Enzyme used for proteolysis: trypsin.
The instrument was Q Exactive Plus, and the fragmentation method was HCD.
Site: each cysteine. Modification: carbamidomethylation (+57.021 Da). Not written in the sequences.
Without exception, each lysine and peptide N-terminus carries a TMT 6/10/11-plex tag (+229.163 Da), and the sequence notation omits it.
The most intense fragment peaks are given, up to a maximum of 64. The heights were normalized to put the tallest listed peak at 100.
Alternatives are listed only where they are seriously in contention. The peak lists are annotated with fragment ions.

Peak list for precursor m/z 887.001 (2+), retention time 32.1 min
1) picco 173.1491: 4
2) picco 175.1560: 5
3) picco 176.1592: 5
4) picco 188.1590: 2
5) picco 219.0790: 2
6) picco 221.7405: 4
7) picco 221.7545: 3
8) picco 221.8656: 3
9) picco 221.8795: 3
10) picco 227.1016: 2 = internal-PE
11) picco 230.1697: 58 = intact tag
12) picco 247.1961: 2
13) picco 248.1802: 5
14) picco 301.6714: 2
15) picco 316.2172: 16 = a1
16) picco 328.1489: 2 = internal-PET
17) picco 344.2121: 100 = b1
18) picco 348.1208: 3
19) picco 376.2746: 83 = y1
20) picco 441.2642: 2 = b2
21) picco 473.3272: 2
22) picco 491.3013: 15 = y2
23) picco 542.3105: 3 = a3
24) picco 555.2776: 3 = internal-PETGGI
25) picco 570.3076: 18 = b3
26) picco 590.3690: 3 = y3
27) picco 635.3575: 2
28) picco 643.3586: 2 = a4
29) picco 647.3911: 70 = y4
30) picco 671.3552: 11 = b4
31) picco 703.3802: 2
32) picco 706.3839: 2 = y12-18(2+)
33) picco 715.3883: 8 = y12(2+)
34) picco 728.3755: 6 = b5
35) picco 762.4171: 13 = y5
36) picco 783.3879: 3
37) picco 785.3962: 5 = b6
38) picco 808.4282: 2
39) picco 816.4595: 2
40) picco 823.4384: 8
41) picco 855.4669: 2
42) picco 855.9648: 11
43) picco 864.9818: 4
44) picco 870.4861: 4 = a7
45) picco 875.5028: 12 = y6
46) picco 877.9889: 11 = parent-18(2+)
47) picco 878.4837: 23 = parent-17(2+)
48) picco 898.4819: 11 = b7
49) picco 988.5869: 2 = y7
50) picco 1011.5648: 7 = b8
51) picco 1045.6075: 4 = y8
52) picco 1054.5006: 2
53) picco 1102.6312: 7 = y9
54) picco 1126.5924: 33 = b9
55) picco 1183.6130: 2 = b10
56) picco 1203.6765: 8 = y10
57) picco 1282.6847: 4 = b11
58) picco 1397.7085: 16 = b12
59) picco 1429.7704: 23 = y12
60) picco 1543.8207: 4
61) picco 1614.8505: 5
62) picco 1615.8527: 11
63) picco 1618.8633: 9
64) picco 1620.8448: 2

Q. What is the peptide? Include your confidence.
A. NPETGGIIDGVDK
Assignment confidence: 90%

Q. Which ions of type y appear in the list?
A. y1, y2, y3, y4, y5, y6, y7, y8, y9, y10 and y12.

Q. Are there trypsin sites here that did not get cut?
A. None.

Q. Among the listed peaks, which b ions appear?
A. b1, b2, b3, b4, b5, b6, b7, b8, b9, b10, b11 and b12.